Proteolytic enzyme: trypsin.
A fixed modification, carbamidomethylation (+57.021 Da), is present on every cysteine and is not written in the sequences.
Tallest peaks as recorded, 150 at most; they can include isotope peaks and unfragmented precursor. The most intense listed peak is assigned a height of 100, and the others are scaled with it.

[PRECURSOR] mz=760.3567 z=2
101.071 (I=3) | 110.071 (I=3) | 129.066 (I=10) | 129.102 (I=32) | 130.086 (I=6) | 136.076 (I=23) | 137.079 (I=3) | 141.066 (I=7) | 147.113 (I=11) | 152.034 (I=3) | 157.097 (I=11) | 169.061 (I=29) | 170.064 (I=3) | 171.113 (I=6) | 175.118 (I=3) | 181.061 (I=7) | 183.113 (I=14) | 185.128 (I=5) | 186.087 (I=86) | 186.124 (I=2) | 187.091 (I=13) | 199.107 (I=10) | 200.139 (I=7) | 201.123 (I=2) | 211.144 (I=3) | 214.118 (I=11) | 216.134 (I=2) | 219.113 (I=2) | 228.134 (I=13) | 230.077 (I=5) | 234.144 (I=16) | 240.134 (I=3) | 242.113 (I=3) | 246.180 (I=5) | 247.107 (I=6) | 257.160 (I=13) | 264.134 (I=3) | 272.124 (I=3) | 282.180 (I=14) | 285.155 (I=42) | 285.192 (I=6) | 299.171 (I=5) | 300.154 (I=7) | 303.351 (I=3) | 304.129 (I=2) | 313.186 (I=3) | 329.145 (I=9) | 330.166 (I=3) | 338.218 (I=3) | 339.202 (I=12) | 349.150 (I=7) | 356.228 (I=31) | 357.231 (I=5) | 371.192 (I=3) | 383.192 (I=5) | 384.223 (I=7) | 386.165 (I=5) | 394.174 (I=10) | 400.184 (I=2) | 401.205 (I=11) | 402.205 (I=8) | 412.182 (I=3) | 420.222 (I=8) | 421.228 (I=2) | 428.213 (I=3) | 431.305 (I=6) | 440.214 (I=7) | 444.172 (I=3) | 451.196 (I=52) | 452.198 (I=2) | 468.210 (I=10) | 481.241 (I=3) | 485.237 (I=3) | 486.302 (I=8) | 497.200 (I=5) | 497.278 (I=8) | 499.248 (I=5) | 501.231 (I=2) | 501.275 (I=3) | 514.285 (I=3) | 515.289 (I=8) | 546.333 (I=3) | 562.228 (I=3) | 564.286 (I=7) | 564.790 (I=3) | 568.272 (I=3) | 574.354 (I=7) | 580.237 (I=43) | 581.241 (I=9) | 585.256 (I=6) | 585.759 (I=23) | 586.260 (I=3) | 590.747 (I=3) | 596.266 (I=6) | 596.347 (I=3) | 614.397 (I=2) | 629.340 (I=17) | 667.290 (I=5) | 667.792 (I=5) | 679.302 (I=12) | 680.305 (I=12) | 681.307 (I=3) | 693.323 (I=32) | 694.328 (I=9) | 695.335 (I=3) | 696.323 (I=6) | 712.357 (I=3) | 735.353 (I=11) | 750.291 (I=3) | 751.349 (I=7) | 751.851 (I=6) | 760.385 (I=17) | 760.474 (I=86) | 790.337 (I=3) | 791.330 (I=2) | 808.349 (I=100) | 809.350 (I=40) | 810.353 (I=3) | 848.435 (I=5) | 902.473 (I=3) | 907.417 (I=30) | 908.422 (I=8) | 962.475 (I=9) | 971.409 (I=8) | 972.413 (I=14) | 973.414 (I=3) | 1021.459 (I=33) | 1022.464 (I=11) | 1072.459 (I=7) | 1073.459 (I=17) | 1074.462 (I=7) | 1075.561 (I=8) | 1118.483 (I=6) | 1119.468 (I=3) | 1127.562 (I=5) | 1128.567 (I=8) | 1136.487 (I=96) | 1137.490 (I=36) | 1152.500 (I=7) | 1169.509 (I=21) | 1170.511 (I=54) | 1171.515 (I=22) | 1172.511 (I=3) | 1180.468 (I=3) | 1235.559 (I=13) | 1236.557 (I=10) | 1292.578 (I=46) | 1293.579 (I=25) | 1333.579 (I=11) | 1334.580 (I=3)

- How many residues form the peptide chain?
  15 residues in total.

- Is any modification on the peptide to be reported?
  None.

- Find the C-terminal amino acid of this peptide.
  Lysine, symbol K.

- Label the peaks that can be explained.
  101.071: a2
129.066: b2
129.102: y1-H2O
130.086: y1-NH3
147.113: y1
157.097: int. GV
186.124: int. NV-CO
200.139: a3
214.118: int. NV
216.134: y2-H2O
228.134: b3
230.077: int. DN
234.144: y2
257.160: a4
272.124: int. GVD
285.155: b4
300.154: int. IEG
313.186: int. GVGV
329.145: int. VDN
356.228: a5
357.231: a5 isotope
371.192: int. VGVD
384.223: b5
386.165: int. GVDN
394.174: y3
428.213: int. VDNV
444.172: int. DNVD
451.196: y4
452.198: y4 isotope
481.241: b6-H2O
499.248: b6
562.228: y5-H2O
580.237: y5
581.241: y5 isotope
596.266: b7-NH3
693.323: y6
694.328: y6 isotope
695.335: y6 2nd isotope
696.323: y13++
712.357: b8
751.349: parent-H2O++
751.851: parent-H2O++ isotope
790.337: y7-H2O
791.330: y7-NH3
808.349: y7
809.350: y7 isotope
810.353: y7 2nd isotope
907.417: y8
908.422: y8 isotope
1021.459: y9
1022.464: y9 isotope
1118.483: y10-H2O
1119.468: y10-NH3
1136.487: y10
1137.490: y10 isotope
1235.559: y11
1236.557: y11 isotope
1292.578: y12
1293.579: y12 isotope

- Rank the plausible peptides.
  AGVGVDNVDIEGCSK, very high
Probably mixed in: GQYPTYEGSDWSK (2+, m/z 759.33): b2 186.087, b3 349.150, y3 420.222, y6 679.302, y8 971.409, y9 1072.459, y10 1169.509